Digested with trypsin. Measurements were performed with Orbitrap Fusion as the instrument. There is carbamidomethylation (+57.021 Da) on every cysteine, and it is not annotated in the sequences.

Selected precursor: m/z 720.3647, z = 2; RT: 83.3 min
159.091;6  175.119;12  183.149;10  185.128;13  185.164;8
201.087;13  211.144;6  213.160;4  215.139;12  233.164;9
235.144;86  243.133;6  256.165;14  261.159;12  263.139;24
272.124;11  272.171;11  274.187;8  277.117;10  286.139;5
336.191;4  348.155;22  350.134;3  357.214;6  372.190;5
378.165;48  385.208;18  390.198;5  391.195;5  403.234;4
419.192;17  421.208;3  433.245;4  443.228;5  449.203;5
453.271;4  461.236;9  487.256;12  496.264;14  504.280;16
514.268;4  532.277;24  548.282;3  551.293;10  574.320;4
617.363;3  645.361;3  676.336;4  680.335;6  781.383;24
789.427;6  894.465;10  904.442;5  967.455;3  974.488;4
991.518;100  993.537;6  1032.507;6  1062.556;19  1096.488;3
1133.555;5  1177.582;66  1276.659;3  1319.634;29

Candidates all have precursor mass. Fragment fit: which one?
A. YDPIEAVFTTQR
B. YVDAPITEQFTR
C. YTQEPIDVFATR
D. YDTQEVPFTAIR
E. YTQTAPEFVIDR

Candidate B.

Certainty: high
Identified fragments:
y1	175.119
int. PI-CO	183.149
int. PI	211.144
int. IT	215.139
a2	235.144
b2	263.139
int. VDA	286.139
b3	378.165
y6++	391.195
a4	421.208
b4	449.203
y8-H2O++	487.256
y8++	496.264
y4	551.293
y5	680.335
y6	781.383
y7	894.465
y8-NH3	974.488
y8	991.518
y9	1062.556
y10	1177.582
y11	1276.659